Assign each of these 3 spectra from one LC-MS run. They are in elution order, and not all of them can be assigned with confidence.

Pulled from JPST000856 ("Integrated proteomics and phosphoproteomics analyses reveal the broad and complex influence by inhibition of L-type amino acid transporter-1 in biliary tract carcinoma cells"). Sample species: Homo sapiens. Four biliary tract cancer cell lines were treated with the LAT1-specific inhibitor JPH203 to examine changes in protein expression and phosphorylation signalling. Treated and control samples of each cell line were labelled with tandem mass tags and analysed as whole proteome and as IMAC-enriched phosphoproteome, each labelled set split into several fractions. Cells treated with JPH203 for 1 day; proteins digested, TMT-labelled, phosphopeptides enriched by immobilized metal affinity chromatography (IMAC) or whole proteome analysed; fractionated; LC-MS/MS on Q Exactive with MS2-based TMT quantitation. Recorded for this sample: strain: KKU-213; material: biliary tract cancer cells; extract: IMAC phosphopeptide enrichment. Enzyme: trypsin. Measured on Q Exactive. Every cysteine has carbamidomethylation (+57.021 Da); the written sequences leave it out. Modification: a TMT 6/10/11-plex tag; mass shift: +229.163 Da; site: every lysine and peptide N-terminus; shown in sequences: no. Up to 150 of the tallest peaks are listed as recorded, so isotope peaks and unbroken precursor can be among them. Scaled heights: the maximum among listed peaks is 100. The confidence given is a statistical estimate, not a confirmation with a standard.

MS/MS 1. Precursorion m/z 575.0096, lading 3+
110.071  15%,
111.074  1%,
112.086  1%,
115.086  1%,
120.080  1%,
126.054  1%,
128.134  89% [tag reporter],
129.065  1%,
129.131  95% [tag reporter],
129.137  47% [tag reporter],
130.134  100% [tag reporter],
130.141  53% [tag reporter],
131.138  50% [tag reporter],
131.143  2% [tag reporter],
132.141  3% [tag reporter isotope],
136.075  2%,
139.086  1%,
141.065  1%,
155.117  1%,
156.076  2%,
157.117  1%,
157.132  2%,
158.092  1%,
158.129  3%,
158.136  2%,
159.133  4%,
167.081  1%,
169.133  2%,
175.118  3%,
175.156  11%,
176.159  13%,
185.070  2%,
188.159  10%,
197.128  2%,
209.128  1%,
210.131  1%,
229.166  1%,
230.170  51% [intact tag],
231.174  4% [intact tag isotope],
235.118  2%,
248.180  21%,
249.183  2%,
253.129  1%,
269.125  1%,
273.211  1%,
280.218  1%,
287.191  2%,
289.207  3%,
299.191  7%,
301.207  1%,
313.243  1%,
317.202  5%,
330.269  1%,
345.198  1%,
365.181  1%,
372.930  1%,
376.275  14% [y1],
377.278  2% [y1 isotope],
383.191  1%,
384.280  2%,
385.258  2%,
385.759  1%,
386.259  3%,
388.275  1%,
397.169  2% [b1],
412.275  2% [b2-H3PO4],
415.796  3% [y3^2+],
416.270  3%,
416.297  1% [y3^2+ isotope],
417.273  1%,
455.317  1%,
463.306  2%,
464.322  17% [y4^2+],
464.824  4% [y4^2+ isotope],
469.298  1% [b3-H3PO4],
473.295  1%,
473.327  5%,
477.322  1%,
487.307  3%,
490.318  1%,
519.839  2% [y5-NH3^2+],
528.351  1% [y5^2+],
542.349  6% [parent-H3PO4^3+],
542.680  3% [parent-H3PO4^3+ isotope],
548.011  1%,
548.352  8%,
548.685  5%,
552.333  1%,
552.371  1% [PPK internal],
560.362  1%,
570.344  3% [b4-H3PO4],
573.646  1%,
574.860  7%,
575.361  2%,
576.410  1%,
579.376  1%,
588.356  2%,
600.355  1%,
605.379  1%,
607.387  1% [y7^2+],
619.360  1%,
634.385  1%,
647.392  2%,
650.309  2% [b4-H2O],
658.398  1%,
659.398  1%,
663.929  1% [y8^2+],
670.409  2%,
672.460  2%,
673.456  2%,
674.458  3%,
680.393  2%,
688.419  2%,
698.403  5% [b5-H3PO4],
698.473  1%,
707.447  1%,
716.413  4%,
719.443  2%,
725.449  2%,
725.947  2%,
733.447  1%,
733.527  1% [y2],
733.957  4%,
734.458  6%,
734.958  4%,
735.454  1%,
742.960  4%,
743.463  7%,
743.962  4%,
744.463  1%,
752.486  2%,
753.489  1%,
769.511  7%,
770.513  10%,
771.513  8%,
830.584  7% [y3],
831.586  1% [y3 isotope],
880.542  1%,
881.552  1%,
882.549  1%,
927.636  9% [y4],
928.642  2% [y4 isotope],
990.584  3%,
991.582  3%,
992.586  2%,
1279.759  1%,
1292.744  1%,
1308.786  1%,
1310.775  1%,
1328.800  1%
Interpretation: S(ph)LGTQPPKK (confidence 0.95)
Molecular formula: C66[13C]12H135N15[15N]3O22P
Calculated monoisotopic mass: 1722.0050 Da
Backbone bonds with an ion: 7 of 8
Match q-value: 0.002
Precursor neutral mass: 1722.007 Da

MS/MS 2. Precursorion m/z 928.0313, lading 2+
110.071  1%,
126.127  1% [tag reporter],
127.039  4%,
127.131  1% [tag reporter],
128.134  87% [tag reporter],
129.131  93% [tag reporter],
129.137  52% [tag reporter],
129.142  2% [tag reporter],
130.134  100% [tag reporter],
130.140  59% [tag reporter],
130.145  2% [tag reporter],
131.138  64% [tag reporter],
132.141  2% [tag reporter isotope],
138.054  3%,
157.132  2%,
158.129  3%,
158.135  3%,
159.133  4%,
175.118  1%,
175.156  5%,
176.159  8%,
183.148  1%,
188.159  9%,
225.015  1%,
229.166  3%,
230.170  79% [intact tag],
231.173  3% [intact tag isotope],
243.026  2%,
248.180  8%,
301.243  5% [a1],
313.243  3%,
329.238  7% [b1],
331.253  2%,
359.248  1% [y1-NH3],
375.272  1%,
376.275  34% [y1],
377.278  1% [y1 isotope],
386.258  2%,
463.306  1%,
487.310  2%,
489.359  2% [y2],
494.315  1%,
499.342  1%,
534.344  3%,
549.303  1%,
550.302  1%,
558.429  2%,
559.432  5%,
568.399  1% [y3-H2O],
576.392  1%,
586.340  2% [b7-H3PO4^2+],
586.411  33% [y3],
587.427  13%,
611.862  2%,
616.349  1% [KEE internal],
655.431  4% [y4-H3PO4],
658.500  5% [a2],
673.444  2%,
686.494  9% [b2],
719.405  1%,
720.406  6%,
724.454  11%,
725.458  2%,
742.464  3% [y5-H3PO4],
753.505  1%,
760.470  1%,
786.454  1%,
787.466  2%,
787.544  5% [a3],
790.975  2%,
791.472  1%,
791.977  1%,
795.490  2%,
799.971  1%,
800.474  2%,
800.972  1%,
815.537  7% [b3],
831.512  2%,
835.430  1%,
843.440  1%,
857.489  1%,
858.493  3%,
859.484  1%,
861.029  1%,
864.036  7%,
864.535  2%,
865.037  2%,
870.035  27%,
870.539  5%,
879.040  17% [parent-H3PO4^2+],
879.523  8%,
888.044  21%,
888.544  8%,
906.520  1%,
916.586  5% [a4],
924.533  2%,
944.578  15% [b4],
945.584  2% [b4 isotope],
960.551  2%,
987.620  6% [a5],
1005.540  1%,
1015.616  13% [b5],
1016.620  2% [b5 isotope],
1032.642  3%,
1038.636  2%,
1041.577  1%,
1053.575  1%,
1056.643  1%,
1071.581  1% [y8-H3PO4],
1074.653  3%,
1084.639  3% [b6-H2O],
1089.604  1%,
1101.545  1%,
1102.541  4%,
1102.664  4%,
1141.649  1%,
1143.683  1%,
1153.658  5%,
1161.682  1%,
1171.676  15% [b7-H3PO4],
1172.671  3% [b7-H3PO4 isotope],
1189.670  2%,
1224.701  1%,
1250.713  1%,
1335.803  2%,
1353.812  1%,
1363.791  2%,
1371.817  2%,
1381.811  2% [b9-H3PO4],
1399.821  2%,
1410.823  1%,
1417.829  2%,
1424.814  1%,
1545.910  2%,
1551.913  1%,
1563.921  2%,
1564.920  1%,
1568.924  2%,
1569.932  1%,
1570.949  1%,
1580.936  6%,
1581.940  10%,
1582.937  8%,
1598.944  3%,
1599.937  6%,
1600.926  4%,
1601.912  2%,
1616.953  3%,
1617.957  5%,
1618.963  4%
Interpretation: VKEEASS(ph)PLK (confidence 0.90) or VKEEAS(ph)SPLK (confidence 0.10)
The site of the modification is ambiguous.
Molecular formula: C71[13C]12H143N15[15N]3O26P
Calculated monoisotopic mass: 1854.0472 Da
Backbone bonds with an ion: 8 of 9
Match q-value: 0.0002
Precursor neutral mass: 1854.048 Da

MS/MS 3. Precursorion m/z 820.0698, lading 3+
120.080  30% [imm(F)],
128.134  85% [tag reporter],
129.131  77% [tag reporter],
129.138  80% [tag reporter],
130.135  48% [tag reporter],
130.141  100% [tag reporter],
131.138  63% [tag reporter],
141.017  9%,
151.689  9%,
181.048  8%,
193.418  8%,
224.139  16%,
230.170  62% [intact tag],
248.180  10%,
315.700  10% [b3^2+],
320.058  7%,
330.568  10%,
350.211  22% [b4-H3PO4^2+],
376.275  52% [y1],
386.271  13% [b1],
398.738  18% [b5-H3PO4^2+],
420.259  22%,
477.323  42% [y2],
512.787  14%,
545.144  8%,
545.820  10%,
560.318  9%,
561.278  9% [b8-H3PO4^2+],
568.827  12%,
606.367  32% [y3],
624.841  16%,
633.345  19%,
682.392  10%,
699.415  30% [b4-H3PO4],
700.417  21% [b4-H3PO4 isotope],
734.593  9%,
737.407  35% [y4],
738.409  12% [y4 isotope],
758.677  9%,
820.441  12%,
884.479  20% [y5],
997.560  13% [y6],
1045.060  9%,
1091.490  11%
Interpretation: RMLS(ph)PASS(ph)LELFMETK (confidence 0.65) or RMLS(ph)PAS(ph)SLELFMETK (confidence 0.35)
The site of the modification is ambiguous.
Precursor neutral mass: 2457.188 Da